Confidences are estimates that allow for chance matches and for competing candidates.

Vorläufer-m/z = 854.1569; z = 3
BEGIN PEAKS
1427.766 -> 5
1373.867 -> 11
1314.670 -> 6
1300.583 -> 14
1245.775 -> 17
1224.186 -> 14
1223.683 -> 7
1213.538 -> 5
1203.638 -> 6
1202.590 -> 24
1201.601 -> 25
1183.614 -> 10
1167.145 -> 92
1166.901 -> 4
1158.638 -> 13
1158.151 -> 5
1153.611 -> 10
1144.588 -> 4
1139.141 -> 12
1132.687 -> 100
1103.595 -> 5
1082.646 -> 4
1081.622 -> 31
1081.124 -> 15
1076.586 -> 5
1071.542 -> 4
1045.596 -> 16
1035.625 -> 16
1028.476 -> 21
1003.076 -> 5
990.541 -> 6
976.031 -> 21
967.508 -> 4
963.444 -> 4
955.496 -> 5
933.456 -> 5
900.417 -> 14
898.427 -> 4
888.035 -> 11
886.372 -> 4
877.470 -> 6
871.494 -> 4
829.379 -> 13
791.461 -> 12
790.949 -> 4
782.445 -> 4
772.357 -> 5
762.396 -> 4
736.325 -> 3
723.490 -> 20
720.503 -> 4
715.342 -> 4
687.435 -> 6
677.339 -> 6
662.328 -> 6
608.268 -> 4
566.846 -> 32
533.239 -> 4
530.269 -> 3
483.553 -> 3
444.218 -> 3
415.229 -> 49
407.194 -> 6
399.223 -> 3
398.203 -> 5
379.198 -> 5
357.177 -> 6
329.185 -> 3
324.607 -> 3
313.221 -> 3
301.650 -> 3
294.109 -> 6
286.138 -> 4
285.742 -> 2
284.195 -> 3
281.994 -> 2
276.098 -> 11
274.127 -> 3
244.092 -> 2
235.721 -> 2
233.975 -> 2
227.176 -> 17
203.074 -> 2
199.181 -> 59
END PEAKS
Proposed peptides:
* IIGDASTQTDALKLPPSQPPRLLK selected as M+1	90%
Modified residues: none
Protein: Zinc finger MYM-type protein 4 (ZMYM4, Q5VZL5)
Species: Homo sapiens
Neutral mass: 2559.449 Da (M+1 peak)
Order not shown by the fragments: S6-L12, P16-Q18, P20-K24
Fragment ions: 1132.69: y10, 1167.15: y22++, 199.18: a2, 566.85: y10++, 1081.62: y20++ isotope, 723.49: y6, 227.18: b2, 1245.78: y11, 1035.63: y9, 1045.60: y19++, 1081.12: y20++, 1224.19: y23++ isotope, 1158.64: y22-NH3++, 1373.87: y12, 1223.68: y23++, 1314.67: b13, 357.18: internal IGDA, 687.44: y12++, 1158.15: y22-H2O++, 1427.77: b14, 286.14: internal IGD, 967.51: b19++, 399.22: b4, 284.20: b3, 313.22: internal ALK, 244.09: internal GDA

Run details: The biological source of the sample is Homo sapiens. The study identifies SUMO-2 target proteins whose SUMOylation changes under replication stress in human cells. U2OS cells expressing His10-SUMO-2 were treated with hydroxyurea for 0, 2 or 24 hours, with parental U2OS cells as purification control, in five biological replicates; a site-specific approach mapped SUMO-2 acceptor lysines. Recorded for this sample: strain: U2OS; treatment: hydroxyurea; time: 24 h; extract: His10-SUMO-2 conjugate purification (denaturing). Cleaved with trypsin. Acquired with HCD fragmentation.